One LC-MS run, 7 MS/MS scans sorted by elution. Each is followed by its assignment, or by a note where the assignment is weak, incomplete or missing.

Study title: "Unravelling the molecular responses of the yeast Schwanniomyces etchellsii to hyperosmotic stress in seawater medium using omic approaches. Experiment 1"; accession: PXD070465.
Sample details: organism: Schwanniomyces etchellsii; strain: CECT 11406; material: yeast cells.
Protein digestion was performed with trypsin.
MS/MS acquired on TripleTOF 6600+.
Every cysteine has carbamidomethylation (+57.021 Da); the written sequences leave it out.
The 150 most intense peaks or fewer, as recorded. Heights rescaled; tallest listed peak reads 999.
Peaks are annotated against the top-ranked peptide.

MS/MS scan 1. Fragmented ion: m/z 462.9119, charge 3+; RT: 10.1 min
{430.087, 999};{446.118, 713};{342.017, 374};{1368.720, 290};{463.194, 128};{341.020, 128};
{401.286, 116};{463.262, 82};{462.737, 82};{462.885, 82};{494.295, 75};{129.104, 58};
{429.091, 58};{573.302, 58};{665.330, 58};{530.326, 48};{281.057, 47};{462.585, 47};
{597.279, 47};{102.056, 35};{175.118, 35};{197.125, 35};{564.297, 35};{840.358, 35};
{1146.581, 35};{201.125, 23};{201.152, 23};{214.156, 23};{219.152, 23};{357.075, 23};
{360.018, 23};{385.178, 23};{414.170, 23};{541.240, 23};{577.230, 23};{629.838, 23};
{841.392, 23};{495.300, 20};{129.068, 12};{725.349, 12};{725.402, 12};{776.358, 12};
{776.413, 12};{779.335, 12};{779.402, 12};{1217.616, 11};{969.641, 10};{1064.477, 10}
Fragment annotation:
m/z 102.056: E immonium
m/z 175.118: y1
m/z 214.156: a2
m/z 401.286: y3
m/z 530.326: y4
m/z 564.297: y9-18(2+)
m/z 573.302: y9(2+)
m/z 597.279: b5-17
m/z 629.838: y10(2+)
m/z 725.349: b6-17
m/z 840.358: b7-17
Proposed sequence: QIEKDQDELIR [good]
Molecular formula: C58H99N17O22; Precursor error: -0.9 ppm; Share of listed intensity explained: 11%; Observed mass: 1385.714 Da

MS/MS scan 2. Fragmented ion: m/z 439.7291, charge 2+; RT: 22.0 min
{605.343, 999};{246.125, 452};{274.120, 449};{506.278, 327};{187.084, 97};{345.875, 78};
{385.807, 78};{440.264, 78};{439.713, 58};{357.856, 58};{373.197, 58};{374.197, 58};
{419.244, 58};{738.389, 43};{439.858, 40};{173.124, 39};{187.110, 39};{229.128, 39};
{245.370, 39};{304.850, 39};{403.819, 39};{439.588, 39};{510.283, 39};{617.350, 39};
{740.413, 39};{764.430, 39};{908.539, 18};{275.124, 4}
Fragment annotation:
m/z 187.110: internal-VS
m/z 246.125: a2
m/z 274.120: b2
m/z 275.124: b2 13C
m/z 419.244: y3
m/z 506.278: y4
m/z 605.343: y5
Proposed sequence: SWVSPFR [tentative]
Observed mass: 877.444 Da

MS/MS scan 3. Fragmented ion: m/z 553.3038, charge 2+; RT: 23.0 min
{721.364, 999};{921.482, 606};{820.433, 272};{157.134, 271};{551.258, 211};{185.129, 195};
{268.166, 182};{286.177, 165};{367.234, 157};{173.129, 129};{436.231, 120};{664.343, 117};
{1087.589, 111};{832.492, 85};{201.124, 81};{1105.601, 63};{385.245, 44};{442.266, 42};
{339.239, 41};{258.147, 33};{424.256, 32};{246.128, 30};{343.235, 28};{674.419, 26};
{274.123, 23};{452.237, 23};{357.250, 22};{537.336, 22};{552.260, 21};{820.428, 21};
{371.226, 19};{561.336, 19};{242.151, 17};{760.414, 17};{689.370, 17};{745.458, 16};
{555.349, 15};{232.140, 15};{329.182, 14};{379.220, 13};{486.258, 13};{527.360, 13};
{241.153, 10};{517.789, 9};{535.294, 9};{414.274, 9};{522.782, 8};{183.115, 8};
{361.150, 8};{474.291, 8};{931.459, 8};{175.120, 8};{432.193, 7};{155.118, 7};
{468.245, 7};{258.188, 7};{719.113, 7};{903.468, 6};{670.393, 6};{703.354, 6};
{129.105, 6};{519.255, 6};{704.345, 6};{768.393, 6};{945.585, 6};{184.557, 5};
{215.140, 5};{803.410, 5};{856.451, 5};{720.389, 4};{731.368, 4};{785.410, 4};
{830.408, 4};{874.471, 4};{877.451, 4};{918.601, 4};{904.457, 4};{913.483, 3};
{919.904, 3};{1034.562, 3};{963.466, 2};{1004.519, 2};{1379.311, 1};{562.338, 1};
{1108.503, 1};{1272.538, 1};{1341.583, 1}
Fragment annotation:
m/z 175.120: y1
m/z 246.128: a2
m/z 274.123: b2
m/z 361.150: b3
m/z 432.193: b4
m/z 561.336: y5
m/z 562.338: y5 13C
m/z 674.419: y6
m/z 745.458: y7
m/z 832.492: y8
m/z 913.483: b9-18
m/z 1105.601: parent
Proposed sequence: CLSAISSVLR [fair]
Observed mass: 1104.593 Da

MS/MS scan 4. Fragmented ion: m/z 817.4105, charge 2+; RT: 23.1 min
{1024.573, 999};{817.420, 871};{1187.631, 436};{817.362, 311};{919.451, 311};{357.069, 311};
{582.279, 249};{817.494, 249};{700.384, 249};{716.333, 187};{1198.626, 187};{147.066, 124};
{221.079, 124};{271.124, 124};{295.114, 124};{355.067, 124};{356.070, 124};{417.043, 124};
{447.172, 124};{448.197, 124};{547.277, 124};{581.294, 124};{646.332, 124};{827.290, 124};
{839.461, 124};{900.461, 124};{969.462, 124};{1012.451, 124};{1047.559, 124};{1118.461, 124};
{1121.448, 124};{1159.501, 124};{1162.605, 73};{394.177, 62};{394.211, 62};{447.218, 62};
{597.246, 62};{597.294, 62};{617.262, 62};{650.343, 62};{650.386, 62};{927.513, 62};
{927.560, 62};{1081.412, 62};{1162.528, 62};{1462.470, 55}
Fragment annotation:
m/z 700.384: y6
m/z 839.461: y8-17
m/z 927.513: y9
m/z 1024.573: y10
m/z 1187.631: y11
Proposed sequence: VSEMYPAGVPLDVEK [good]
Molecular formula: C73H116N16O24S; Precursor error: -0.3 ppm; Share of listed intensity explained: 24%; Observed mass: 1632.806 Da

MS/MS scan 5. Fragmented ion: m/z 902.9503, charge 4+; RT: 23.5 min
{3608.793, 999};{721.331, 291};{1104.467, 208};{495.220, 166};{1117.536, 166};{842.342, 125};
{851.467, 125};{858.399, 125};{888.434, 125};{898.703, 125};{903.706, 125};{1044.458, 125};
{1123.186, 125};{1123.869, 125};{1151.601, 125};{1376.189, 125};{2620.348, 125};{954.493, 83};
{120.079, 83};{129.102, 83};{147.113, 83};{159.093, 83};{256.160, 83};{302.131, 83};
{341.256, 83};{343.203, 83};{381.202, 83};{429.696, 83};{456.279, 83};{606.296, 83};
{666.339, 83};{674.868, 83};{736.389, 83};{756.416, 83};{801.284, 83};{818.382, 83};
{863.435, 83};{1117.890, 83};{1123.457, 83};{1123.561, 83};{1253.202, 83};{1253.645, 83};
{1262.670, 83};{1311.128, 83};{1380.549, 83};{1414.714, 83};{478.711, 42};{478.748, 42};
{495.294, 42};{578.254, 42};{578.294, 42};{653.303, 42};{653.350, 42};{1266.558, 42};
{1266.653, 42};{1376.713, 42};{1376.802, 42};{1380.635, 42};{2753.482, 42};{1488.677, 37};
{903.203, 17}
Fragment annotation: no assignments
Proposed sequence: no reliable match
Observed mass: 3607.772 Da

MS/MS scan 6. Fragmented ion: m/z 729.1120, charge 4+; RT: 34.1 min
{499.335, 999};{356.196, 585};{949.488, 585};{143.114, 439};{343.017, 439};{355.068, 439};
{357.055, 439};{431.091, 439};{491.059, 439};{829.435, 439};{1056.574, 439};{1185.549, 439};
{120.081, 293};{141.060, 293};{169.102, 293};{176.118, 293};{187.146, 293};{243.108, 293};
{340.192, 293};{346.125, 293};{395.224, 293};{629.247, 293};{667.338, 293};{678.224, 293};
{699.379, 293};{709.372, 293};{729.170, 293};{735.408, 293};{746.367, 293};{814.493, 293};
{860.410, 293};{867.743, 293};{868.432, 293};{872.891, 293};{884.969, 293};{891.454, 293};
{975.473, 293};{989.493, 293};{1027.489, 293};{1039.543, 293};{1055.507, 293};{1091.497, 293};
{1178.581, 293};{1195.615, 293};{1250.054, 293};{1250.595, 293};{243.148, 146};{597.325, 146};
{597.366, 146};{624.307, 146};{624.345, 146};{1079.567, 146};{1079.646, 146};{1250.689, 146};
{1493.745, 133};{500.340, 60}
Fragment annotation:
m/z 346.125: internal-TED
m/z 356.196: internal-INQ
m/z 499.335: y4
m/z 500.340: y4 13C
m/z 597.325: y5-17
m/z 709.372: y18(3+)
m/z 814.493: y7
m/z 872.891: b15(2+)
m/z 884.969: y15(2+)
m/z 949.488: y16(2+)
m/z 1039.543: y9-17
m/z 1056.574: y9
Proposed sequence: LSLTEDELDEMSMHLINQTVDPVKR [good]
Molecular formula: C123H205N33O44S2; Precursor error: -2.4 ppm; Share of listed intensity explained: 26%; Observed mass: 2912.419 Da

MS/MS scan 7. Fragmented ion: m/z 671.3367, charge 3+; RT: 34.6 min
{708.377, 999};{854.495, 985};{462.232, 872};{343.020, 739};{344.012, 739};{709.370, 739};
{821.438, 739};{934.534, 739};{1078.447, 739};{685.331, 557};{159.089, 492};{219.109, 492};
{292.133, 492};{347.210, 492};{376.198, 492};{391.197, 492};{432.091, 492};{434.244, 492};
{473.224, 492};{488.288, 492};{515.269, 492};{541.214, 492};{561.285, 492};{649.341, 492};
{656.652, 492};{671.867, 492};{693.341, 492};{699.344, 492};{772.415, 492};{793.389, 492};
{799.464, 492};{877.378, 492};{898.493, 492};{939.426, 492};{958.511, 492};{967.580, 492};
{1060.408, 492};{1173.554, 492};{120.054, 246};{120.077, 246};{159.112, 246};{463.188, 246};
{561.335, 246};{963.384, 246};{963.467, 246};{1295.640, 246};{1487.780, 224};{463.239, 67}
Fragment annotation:
m/z 391.197: y3
m/z 462.232: y4
m/z 463.239: y4 13C
m/z 708.377: y6
m/z 821.438: y7
m/z 934.534: y8
m/z 1173.554: b10-18
Proposed sequence: DIYQVDDQTLLFVATDR [fair]
Observed mass: 2010.988 Da